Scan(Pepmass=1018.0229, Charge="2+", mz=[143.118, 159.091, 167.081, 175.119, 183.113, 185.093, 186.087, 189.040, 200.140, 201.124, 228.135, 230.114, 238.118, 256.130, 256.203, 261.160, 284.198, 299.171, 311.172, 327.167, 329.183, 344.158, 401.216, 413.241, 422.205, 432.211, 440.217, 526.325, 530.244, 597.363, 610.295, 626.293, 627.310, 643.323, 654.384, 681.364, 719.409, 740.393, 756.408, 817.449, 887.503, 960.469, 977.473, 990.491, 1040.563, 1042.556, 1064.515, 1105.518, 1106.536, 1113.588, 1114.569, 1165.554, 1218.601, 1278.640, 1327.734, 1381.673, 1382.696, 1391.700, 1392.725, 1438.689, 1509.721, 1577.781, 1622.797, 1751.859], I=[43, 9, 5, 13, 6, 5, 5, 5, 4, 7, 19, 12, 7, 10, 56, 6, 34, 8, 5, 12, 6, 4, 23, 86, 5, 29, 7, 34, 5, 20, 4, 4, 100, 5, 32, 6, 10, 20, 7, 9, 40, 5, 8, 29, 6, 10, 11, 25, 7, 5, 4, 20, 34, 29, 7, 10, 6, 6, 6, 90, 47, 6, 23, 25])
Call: [Carbamidomethyl]-IIELAGYLDSYIPEPER, likely
Observed mass: 2034.031 Da
Peak annotations:
ion	m/z
a1	143.12
y1	175.12
a2	256.20
b2	284.20
y3	401.22
b3	413.24
b4	526.33
b5	597.36
y5	627.31
b6	654.38
y6	740.39
b7	817.45
y8	990.49
y9	1105.52
b10-18	1114.57
y10	1218.60
y11	1381.67
y12	1438.69
y13	1509.72
y14	1622.80
y15	1751.86

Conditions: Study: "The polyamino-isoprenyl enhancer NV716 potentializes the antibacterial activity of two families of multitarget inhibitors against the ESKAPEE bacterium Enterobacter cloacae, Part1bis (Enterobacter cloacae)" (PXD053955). The origin of the sample is Enterobacter cloacae. The sample: strain: ATCC 23355; material: cell lysate; extract: streptavidin enrichment of click-labelled proteins. Digestion was done with trypsin. The peptides were measured on Q Exactive Plus. Fragment m/z values are singly charged equivalents where a charge could be assigned, and as recorded otherwise.